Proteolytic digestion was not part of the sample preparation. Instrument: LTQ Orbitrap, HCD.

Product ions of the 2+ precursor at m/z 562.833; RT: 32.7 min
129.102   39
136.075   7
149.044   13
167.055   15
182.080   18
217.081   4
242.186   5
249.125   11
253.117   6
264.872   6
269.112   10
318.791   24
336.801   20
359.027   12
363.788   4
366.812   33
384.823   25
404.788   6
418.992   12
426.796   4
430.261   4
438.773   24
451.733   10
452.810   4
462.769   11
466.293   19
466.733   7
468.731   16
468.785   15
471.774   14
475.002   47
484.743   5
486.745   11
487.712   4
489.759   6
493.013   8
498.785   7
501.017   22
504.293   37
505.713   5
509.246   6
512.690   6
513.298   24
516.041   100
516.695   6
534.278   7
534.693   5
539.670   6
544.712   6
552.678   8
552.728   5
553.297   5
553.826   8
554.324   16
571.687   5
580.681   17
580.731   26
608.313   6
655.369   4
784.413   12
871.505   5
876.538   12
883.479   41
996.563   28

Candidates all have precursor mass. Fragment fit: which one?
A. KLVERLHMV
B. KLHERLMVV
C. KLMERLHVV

A, peptide KLVERLHMV. Looking at matched b and y ions, we get 10 for A, 5 for B and 5 for C.

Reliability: confident, 99%
Marked peaks: y2 (249.125), y5 (655.369), y6 (784.413), y7 (883.479), y8 (996.563), y8++ (498.785), b2 (242.186), b7 (876.538), b7++ (438.773), b8++ (504.293), b7-NH3++ (430.261), parent-H2O++ (553.826), parent-NH3++ (554.324)